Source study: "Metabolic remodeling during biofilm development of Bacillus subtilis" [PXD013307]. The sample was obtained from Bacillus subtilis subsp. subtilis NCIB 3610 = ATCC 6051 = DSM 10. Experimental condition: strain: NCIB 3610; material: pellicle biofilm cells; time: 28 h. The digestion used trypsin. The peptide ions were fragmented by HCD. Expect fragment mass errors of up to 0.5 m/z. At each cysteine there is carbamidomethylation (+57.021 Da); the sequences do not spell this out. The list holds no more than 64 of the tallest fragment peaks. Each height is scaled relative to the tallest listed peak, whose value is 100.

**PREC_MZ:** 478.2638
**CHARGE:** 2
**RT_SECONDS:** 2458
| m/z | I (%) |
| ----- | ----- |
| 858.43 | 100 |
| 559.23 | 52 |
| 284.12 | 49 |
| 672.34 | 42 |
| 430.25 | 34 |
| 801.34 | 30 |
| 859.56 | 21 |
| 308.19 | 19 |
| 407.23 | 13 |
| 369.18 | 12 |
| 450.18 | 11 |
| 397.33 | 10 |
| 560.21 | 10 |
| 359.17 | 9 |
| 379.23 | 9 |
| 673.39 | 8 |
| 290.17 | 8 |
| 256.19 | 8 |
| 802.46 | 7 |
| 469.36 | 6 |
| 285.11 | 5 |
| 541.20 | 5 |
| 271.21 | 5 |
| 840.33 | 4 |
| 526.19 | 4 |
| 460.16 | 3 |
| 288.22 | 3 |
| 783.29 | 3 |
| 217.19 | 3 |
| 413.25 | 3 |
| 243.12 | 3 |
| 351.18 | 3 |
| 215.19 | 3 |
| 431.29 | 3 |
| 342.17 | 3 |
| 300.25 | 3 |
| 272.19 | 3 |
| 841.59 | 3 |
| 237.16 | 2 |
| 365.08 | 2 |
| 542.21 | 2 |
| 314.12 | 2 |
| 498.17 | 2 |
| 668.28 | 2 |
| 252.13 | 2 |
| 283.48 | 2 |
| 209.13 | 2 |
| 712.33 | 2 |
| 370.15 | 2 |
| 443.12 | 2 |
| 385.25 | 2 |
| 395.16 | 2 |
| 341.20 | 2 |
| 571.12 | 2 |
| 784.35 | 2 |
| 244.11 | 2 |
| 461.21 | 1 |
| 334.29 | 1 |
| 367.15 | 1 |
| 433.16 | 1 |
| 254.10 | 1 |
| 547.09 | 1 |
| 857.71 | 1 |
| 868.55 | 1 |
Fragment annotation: y2 +LR (288.22), y3 +A (359.17), y4 +A (430.25), y5 +E (559.23), y6 +I (672.34), y7 +E (801.34), y8 +G (858.43), b3 +PGE (284.12), b4 +I (397.33), b5 +E (526.19), y3-NH3 (342.17), y4-NH3 (413.25), y5-H2O (541.20), y7-H2O (783.29), y8-H2O (840.33), b4-H2O (379.23), a3 (256.19), a4 (369.18), prec-H2O 2+ (469.36), y4 13C (431.29), y5 13C (560.21), y6 13C (673.39), y7 13C (802.46), y8 13C (859.56)
First choice: PGEIEAALR
Match probability: 99%
Calculated monoisotopic mass: 954.5134 Da | Precursor error: -0.4 ppm | Cleavages seen: 7 of 8 | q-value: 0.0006 | Measured neutral mass: 954.513 Da | Specificity: one end was not made by the enzyme | Order not fixed by the main ion series: L8-R9